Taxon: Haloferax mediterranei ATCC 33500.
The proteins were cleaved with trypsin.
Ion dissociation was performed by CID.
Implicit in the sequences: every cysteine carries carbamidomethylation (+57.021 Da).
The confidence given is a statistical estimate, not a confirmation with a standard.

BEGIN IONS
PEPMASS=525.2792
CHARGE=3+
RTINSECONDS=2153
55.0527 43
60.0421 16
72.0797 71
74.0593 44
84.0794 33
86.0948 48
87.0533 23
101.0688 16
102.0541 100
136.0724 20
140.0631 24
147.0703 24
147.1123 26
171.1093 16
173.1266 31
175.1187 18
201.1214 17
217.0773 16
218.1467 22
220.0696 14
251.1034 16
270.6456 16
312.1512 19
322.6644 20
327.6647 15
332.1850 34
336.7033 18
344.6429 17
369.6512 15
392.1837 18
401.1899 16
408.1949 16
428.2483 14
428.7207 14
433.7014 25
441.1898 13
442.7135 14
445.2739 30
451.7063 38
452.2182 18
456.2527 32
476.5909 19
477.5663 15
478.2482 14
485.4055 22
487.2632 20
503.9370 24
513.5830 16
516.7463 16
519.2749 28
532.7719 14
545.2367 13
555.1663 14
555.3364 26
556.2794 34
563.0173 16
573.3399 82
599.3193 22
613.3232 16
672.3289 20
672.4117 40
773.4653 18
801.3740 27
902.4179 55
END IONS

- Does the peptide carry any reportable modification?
  Nope.

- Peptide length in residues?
  Residues: 14.

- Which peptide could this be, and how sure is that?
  {"GREISEETVQINAK": 0.99}

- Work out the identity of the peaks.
  72.0797 -> imm(V) | 74.0593 -> y1 2+ | 84.0794 -> imm(K-NH3) | 86.0948 -> imm(L/I) | 102.0541 -> imm(E) | 147.1123 -> y1 | 201.1214 -> y2-NH3 | 218.1467 -> y2 | 327.6647 -> b6-H2O 2+ | 336.7033 -> y6 2+ | 392.1837 -> b7-H2O 2+ | 401.1899 -> b7 2+ | 428.2483 -> y4-NH3 | 442.7135 -> b8-H2O 2+ | 445.2739 -> y4 | 451.7063 -> b8 2+ | 456.2527 -> b4 | 519.2749 -> parent-H2O 3+ | 556.2794 -> b10-H2O 2+ | 573.3399 -> y5 | 672.3289 -> b6 | 672.4117 -> y6 | 773.4653 -> y7 | 801.3740 -> b7 | 902.4179 -> b8